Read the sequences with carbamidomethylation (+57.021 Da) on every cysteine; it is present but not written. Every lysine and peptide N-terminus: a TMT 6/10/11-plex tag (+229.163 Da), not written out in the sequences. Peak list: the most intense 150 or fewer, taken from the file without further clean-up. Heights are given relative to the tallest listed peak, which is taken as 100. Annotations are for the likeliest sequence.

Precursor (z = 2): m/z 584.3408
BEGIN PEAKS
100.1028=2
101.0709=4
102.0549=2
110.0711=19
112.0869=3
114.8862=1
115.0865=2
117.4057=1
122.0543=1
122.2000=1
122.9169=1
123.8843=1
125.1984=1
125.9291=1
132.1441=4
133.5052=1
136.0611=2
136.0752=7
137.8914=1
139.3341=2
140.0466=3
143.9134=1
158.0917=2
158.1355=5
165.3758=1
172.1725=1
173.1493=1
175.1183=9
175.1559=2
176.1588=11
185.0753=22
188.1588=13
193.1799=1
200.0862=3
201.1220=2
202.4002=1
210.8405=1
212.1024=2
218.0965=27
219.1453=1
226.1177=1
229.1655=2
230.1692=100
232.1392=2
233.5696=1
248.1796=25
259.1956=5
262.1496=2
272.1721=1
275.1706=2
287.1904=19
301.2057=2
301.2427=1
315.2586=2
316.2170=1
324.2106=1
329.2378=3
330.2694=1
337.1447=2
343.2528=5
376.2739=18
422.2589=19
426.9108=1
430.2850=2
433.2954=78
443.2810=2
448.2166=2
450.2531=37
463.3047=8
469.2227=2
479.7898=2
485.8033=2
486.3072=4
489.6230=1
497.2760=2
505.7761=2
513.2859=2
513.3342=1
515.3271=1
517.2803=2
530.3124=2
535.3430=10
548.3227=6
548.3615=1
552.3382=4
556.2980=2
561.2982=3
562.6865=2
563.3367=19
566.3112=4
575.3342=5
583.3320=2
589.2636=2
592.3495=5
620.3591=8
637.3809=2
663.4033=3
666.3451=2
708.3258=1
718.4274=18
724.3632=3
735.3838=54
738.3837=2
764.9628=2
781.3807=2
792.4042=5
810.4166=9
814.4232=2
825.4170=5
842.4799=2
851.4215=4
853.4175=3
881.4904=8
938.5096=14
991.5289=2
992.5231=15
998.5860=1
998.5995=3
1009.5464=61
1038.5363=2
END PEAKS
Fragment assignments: 376.2739 y1 +K, 433.2954 y2 +G, 548.3227 y3 +D, 718.4274 y5 +IG, 881.4904 y6 +Y, 287.1904 b1 +G, 450.2531 b2 +Y, 563.3367 b3 +I, 620.3591 b4 +G, 735.3838 b5 +D, 792.4042 b6 +G, 530.3124 y3-H2O, 259.1956 a1, 422.2589 a2, 535.3430 a3, 575.3342 prec-H2O^2, 136.0752 imm(Y), 230.1692 whole tag
Proposed sequence: GYIGDGK [secure]
Share of listed intensity explained: 50% | Cleavages seen: 6 of 6 | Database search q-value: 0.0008 | Precursor neutral mass: 1166.667 Da

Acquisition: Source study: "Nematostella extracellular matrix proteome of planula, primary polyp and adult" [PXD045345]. The analysed material came from Nematostella vectensis. Recorded for this sample: material: decellularized mesoglea (extracellular matrix). The proteins underwent trypsin digestion. Instrument of acquisition: Q Exactive.